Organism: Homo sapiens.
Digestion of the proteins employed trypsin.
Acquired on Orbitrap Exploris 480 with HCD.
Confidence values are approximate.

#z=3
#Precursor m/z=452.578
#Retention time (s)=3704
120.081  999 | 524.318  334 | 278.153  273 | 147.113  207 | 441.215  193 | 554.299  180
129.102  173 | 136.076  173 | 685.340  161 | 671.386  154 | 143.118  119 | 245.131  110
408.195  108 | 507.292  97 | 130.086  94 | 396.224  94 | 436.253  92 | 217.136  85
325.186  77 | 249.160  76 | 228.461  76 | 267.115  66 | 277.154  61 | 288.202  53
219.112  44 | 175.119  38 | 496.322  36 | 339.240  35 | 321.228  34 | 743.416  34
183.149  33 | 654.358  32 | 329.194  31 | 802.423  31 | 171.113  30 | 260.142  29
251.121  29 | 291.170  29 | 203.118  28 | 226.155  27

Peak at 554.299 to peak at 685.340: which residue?
That is a gap of 131.041, so it matches methionine (M) (residue mass 131.040).

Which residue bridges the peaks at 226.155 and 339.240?
Subtraction gives 113.085, which matches the residue mass of leucine or isoleucine (L/I) (113.084).

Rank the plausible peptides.
KPLNAFMLYMK
Assignment confidence: 0.99

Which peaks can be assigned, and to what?
120.081,immonium F
524.318,b5
278.153,y2
147.113,y1
441.215,y3
554.299,y4
129.102,y1-H2O
136.076,immonium Y
685.340,y5
671.386,b6
245.131,int. ML
408.195,y6-NH3(2+)
507.292,b5-NH3
130.086,y1-NH3
396.224,int. PLNA
436.253,b4-NH3
217.136,int. ML-CO
325.186,int. PLN
249.160,int. LY-CO
277.154,int. LY
219.112,int. AF
496.322,a5
339.240,b3
321.228,b3-H2O
654.358,b6-NH3
802.423,b7
260.142,y2-H2O
226.155,b2

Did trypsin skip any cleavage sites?
It has none.